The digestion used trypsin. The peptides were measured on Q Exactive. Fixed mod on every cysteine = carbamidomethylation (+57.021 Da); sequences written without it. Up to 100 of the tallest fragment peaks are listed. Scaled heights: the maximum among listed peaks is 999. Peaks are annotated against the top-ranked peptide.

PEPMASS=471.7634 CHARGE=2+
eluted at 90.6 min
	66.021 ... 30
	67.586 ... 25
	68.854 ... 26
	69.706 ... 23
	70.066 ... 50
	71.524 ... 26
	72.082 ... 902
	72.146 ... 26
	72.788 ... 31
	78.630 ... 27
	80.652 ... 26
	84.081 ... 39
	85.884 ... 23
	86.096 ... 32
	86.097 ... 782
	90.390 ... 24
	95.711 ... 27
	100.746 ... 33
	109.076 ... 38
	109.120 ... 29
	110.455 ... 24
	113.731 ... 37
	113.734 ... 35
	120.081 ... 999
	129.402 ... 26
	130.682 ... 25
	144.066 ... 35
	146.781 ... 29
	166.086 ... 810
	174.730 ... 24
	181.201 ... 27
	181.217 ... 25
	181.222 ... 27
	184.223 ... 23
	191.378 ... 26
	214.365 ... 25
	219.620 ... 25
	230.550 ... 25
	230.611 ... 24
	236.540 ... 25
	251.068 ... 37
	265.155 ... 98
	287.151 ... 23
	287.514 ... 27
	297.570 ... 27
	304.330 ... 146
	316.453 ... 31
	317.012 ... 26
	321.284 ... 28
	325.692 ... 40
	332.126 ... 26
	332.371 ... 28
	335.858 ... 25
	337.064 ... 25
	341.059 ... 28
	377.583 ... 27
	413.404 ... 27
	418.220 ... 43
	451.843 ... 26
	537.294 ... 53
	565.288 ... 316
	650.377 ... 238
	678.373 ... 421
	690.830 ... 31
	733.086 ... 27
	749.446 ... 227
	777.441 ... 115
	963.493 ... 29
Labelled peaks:
- 72.082: immonium V
- 86.096: immonium L/I
- 120.081: immonium F
- 166.086: y1
- 265.155: y2
- 287.151: b2-NH3
- 418.220: b3
- 537.294: a4
- 565.288: b4
- 650.377: a5
- 678.373: b5
- 749.446: a6
- 777.441: b6
Hits:
1. FRNFLVF: highly likely, 85%
2. another sequence or form: less likely, 15%
Mods: none
Formula: C48H67N11O9
Backbone bonds with an ion: 4 of 6
Measured neutral mass: 941.512 Da
Termini: one end was not made by the enzyme
Residues the ladder does not order: F1-N3